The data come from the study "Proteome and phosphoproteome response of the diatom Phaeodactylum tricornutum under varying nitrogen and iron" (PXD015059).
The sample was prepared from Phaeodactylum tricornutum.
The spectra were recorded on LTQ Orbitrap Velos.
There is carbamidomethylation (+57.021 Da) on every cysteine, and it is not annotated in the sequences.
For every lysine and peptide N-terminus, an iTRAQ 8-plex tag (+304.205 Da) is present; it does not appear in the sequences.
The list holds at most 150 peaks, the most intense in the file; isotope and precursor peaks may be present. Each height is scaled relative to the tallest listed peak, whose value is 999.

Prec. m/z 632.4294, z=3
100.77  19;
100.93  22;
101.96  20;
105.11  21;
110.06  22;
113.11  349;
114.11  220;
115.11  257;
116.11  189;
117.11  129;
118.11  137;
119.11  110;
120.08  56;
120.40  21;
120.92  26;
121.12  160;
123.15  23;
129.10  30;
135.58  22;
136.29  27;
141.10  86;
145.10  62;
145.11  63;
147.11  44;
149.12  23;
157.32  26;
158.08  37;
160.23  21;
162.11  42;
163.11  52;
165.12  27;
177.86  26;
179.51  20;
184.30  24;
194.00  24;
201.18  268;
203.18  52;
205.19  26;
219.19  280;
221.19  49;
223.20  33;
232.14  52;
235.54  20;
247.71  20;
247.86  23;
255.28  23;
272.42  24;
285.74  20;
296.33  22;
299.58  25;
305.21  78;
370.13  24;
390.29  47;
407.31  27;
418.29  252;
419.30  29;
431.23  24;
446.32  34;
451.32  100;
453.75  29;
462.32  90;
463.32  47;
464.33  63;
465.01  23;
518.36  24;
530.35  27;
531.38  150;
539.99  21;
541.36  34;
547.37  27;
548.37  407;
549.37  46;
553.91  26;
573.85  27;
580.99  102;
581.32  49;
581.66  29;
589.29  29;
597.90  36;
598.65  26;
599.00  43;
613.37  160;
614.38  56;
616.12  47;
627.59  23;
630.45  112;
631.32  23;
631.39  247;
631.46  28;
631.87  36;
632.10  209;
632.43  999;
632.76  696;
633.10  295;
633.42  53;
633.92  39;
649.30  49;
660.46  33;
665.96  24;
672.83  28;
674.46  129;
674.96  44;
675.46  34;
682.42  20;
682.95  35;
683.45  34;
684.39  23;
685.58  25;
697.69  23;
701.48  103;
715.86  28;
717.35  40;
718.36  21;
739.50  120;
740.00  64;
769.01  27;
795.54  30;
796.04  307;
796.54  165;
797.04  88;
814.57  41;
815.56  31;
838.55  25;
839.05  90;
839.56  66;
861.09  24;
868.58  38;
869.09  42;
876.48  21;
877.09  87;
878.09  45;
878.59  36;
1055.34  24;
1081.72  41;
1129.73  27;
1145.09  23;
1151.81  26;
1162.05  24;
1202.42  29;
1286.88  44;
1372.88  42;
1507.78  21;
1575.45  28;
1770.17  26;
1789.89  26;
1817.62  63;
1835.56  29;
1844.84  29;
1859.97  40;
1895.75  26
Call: IIVLAKTPK, probability 0.95
Calculated mass: 1894.2747 Da
Explained intensity: 49%
Backbone bonds with an ion: 6 of 8
Observed mass: 1894.266 Da
Ions assigned: tag reporter = 113.11, tag reporter = 114.11, tag reporter = 115.11, tag reporter = 116.11, tag reporter = 117.11, tag reporter = 118.11, tag reporter = 119.11, tag reporter = 121.12, cleaved tag = 305.21, b1 = 418.29, b1 iso1 = 419.30, y1 = 451.32, b2 = 531.38, y4++ = 541.36, y2 = 548.37, y2 iso1 = 549.37, b3 = 630.45, b3 iso1 = 631.46, precursor+++ = 632.43, precursor+++ iso1 = 632.76, precursor+++ iso2 = 633.10, b7++ = 674.46, b7++ iso1 = 674.96, b7++ iso2 = 675.46, y7++ = 682.95, y7++ iso1 = 683.45, y8++ = 739.50, y8++ iso1 = 740.00, b5 = 814.57, b5 iso1 = 815.56, y4 = 1081.72